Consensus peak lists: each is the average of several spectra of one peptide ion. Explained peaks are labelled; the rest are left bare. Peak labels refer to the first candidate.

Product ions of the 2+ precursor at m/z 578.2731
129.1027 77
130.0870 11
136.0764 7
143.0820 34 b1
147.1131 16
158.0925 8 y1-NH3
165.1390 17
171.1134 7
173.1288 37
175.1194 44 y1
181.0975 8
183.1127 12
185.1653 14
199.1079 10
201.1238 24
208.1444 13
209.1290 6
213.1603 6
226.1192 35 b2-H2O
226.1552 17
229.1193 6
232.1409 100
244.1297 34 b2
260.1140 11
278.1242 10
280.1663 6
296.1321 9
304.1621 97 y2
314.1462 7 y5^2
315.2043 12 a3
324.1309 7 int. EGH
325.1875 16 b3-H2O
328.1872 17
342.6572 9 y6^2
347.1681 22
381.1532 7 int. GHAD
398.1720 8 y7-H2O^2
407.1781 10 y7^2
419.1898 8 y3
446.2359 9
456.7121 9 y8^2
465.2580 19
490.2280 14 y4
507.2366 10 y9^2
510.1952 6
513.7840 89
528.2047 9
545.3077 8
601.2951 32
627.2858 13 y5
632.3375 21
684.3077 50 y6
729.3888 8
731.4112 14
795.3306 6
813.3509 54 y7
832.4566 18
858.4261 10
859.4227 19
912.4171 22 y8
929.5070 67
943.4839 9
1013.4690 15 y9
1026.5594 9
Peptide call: [+43.0058]-VTVEGHADER (prob. 0.99)
Modifications: carbamylation on the N-terminus | Backbone bonds with an ion: 9 of 9 | Species: Escherichia coli

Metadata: Organism: Escherichia coli. Fragmentation mode: HCD.